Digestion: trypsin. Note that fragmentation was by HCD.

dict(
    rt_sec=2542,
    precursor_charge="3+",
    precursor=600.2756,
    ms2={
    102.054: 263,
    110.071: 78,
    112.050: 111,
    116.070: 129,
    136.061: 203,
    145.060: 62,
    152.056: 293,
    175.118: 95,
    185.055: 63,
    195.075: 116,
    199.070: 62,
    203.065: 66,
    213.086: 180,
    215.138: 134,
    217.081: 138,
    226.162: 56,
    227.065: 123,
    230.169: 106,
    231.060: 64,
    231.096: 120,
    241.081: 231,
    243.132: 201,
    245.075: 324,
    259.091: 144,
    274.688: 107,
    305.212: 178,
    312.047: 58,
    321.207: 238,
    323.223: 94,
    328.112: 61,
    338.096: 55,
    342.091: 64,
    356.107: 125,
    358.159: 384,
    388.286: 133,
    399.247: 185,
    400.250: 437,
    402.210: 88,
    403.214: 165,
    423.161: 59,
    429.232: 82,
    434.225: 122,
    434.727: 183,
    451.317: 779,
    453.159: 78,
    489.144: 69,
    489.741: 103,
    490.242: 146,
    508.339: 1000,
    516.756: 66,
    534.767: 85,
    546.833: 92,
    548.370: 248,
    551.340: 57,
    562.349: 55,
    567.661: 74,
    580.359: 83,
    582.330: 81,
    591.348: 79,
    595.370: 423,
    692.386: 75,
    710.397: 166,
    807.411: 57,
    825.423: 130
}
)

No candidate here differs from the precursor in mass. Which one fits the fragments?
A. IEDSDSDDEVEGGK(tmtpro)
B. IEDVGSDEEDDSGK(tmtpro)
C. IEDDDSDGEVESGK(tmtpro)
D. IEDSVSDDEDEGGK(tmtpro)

Candidate B: IEDVGSDEEDDSGK(tmtpro).

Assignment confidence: very high
Peak identities:
508.34,y2
451.32,y1
595.37,y3
358.16,b3
102.05,imm. E
243.13,b2
305.21,tag ion
710.40,y4
215.14,a2
825.42,y5
692.39,y4-18
489.14,internal DEED
807.41,y5-18
226.16,y1^2